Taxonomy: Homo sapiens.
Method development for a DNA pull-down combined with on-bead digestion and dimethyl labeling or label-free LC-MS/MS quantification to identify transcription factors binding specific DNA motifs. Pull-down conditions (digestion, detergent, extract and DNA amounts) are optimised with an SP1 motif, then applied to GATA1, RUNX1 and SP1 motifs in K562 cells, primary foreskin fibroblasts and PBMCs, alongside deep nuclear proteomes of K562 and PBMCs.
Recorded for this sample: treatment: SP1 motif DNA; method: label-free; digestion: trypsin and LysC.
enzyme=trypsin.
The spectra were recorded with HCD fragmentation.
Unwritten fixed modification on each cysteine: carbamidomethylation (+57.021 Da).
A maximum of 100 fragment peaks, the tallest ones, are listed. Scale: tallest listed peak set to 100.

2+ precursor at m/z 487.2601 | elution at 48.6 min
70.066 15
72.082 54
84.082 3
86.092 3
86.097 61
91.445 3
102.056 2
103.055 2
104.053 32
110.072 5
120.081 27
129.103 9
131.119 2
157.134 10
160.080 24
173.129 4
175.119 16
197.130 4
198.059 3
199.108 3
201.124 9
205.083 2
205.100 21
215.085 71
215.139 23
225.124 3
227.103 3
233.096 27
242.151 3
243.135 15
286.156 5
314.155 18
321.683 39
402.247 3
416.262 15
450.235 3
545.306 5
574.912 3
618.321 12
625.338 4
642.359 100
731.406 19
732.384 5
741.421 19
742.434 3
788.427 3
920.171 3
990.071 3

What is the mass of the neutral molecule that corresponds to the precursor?
A neutral mass of 972.506 Da follows from (m/z − 1.00728) × 2.

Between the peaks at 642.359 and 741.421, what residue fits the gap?
Measured gap 99.062 versus residue mass 99.068: a match to valine (V).

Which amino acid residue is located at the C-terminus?
R, arginine.

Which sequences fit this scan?
MTVPEIQR (firm, 99%)

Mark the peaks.
175.119,y1
416.262,y3
545.306,y4
642.359,y5
321.683,y5++
741.421,y6
233.096,b2
625.338,y5-NH3
215.085,b2-H2O
314.155,b3-H2O
205.100,a2
173.129,internal TV-CO
197.130,internal VP
199.108,internal PE-CO
201.124,internal TV
215.139,internal EI-CO
225.124,internal EI-H2O
227.103,internal PE
242.151,internal IQ
243.135,internal EI
70.066,immonium P
72.082,immonium V
86.097,immonium L/I
102.056,immonium E
104.053,immonium M

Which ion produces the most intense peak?
The peak at m/z 642.359 comes from y5, that is, the last 5 residues (PEIQR), charge 1+.

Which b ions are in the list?
b2.